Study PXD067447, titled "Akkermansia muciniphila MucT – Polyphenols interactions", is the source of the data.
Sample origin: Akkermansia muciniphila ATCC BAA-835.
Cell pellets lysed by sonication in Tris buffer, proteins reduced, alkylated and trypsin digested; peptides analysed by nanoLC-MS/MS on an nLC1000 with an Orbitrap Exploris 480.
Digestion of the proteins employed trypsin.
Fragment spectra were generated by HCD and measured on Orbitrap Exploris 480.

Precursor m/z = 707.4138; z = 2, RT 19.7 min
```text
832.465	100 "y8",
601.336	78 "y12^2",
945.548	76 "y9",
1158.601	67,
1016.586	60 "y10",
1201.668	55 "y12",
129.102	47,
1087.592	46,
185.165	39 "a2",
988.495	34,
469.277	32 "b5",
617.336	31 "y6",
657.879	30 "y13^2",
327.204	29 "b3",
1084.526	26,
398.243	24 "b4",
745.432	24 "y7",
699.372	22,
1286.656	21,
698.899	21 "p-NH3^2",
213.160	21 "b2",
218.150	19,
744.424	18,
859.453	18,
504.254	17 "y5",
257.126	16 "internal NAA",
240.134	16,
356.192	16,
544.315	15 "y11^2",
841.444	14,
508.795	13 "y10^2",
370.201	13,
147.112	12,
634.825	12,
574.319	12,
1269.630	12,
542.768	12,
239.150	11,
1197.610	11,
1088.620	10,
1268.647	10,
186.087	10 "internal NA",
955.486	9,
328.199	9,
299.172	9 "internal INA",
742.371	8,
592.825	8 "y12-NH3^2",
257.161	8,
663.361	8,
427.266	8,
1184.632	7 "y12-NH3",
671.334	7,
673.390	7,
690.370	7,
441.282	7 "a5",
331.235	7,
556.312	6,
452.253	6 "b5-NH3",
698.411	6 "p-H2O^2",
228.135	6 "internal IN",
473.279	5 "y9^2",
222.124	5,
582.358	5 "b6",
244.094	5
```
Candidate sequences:
1. VINAAISKLNSAGR	99%
Formula: C60H108N20O19 | Theoretical neutral mass: 1412.8100 Da | Error: +2.2 ppm | Intensity explained: 57% | Cleavages seen: 9 of 13 | Protein: Uncharacterized protein (Amuc_1910, B2UNK8) | Residues: 50-63 | Neutral mass: 1412.813 Da
Apparently also in the isolation window: KQAVEDAVNEIAK, 2+, precursor 707.88. Ions: 147.112 y1 | 218.150 y2 | 257.161 b2 | 328.199 b3 | 331.235 y3 | 427.266 b4 | 556.312 b5 | 574.319 y5 | 671.334 b6 | 673.390 y6 | 742.371 b7 | 744.424 y7 | 841.444 b8 | 859.453 y8 | 955.486 b9 | 988.495 y9 | 1084.526 b10 | 1158.601 y11 | 1197.610 b11 | 1268.647 b12 | 1286.656 y12